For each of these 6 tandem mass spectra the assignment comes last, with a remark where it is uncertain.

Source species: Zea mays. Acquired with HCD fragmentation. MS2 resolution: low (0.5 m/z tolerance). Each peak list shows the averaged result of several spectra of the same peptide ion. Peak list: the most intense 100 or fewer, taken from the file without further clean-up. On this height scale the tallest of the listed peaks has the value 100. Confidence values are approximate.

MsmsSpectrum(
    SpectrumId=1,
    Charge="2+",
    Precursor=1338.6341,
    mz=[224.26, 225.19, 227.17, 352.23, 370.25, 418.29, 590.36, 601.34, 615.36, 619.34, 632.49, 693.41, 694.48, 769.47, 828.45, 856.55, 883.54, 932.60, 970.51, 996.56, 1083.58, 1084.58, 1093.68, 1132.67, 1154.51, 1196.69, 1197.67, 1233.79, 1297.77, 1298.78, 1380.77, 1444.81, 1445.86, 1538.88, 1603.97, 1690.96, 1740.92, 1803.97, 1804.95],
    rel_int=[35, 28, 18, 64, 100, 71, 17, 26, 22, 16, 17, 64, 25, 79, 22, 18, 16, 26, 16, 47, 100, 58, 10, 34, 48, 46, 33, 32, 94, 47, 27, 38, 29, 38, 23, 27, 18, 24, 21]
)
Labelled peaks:
* 418.29 = y4
* 769.47 = y7 +GM(ox)F
* 996.56 = y9 +NL
* 1083.58 = y10 +S
* 1196.69 = y11 +L
* 1297.77 = y12 +T
* 1444.81 = y13 +F
* 1803.97 = y17
* 1154.51 = y21++
* 370.25 = b3 +QLQ
* 224.26 = b2-H2O
* 352.23 = b3-H2O
* 693.41 = b6-NH3
* 856.55 = b7-NH3
* 970.51 = b8-NH3
* 694.48 = b6-NH3 isotope
* 1084.58 = y10 isotope
* 1197.67 = y11 isotope
* 1298.78 = y12 isotope
* 1445.86 = y13 isotope
* 1804.95 = y17 isotope
Peptide call: QLQPNEYNSGTFTLSNLGM(ox)FGVDK (0.90)

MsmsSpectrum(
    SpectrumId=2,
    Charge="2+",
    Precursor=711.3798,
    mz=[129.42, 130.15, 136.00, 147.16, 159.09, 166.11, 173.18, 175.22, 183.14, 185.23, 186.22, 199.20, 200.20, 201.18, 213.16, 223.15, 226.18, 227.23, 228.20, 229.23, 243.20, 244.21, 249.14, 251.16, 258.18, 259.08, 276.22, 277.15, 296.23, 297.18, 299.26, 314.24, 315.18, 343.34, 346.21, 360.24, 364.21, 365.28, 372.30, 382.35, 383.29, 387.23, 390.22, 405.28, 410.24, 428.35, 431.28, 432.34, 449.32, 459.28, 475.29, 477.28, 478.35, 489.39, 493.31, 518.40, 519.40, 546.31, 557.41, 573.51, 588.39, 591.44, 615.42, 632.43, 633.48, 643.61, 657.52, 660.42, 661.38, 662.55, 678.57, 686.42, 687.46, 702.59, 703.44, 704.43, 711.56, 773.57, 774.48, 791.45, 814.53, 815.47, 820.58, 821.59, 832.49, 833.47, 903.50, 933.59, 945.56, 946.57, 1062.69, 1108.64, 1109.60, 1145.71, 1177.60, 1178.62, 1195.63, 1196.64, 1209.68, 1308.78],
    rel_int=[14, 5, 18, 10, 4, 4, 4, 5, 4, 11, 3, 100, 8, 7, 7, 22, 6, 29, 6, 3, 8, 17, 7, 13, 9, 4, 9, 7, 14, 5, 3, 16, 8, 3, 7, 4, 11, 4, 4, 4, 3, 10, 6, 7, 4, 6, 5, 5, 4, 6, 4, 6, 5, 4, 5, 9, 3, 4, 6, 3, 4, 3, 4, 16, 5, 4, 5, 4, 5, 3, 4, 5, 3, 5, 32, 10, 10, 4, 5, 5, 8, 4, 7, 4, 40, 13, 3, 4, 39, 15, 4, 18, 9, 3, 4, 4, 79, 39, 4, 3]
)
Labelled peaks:
* 147.16 = y1 +K
* 276.22 = y2 +E
* 405.28 = y3 +E
* 518.40 = y4 +L
* 632.43 = y5 +N
* 703.44 = y6 +A
* 832.49 = y7 +E
* 945.56 = y8 +L
* 1108.64 = y9 +Y
* 1195.63 = y10 +S
* 1308.78 = y11 +I
* 227.23 = b2 +LI
* 314.24 = b3 +S
* 477.28 = b4 +Y
* 130.15 = y1-NH3
* 258.18 = y2-H2O
* 387.23 = y3-H2O
* 615.42 = y5-NH3
* 686.42 = y6-NH3
* 814.53 = y7-H2O
* 1177.60 = y10-H2O
* 1178.62 = y10-NH3
* 296.23 = b3-H2O
* 459.28 = b4-H2O
* 199.20 = a2
* 449.32 = a4
* 136.00 = imm(Y)
* 519.40 = y4 isotope
* 633.48 = y5 isotope
* 704.43 = y6 isotope
* 833.47 = y7 isotope
* 946.57 = y8 isotope
* 1109.60 = y9 isotope
* 1196.64 = y10 isotope
Peptide call: LISYLEANLEEK (0.99)

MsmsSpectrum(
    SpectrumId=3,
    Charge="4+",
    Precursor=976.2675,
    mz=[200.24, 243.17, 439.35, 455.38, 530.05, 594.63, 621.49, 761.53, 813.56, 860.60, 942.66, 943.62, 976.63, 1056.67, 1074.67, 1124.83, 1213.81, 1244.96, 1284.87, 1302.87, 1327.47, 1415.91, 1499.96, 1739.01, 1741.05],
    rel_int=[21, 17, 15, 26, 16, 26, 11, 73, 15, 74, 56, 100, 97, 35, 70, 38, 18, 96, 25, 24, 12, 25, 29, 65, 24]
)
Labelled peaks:
* 1284.87 = y11
* 1499.96 = y13 +SQ
* 1739.01 = y16 +PAA
* 1244.96 = y22++
* 761.53 = b7
* 860.60 = b8 +V
* 1074.67 = b10 +TL
* 594.63 = b11++ +I
* 1056.67 = b10-H2O
* 1415.91 = b26-H2O++
* 943.62 = b9-H2O or y25+++
Peptide call: NHAPIDLVTLININQSM(ox)SWPAASQTEIPSRLDLLK (0.55); alternatively anything else (0.45)

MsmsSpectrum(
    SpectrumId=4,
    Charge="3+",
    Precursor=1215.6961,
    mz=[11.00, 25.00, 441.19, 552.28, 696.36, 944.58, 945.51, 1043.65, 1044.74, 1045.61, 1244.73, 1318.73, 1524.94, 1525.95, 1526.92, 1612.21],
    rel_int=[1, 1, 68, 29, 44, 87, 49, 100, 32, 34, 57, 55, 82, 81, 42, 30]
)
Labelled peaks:
* 944.58 = y8
* 1043.65 = y9 +V
* 1524.94 = y14
* 1612.21 = y15 +S
* 1318.73 = y24++
* 441.19 = b4
* 696.36 = b7 +IAA
* 945.51 = y8 isotope
* 1044.74 = y9 isotope
* 1525.95 = y14 isotope
Peptide call: LQQAIAASNIPLSPLLFQQSPALSLVQSLVQTIR (0.60); alternatively anything else (0.40)

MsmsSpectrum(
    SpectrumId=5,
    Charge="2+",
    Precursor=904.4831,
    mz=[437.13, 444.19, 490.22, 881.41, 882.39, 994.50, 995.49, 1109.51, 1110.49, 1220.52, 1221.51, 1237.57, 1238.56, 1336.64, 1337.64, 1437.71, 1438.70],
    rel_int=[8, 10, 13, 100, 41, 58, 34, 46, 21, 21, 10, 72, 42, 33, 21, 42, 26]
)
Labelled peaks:
* 490.22 = y4
* 881.41 = y7 +PFF
* 994.50 = y8 +L
* 1109.51 = y9 +D
* 1237.57 = y10 +Q
* 1336.64 = y11 +V
* 1437.71 = y12 +T
* 1220.52 = y10-NH3
* 444.19 = a5
* 882.39 = y7 isotope
* 995.49 = y8 isotope
* 1110.49 = y9 isotope
* 1221.51 = y10-NH3 isotope
* 1238.56 = y10 isotope
* 1337.64 = y11 isotope
* 1438.70 = y12 isotope
Peptide call: LGTVTVQDLPFFDTVR (0.90)

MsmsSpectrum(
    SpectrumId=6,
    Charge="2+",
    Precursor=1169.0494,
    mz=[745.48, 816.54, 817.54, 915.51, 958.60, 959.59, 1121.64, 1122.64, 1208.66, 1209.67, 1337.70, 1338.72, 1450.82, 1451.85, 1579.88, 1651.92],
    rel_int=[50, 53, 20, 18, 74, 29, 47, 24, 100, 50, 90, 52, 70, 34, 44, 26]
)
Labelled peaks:
* 745.48 = y7
* 816.54 = y8 +A
* 958.60 = y10 +AA
* 1121.64 = y11 +Y
* 1208.66 = y12 +S
* 1337.70 = y13 +E
* 1450.82 = y14 +L
* 1579.88 = y15 +E
* 817.54 = y8 isotope
* 959.59 = y10 isotope
* 1122.64 = y11 isotope
* 1209.67 = y12 isotope
* 1338.72 = y13 isotope
* 1451.85 = y14 isotope
Peptide call: LTPDEMAELESYAAAGEVLGDR (0.90)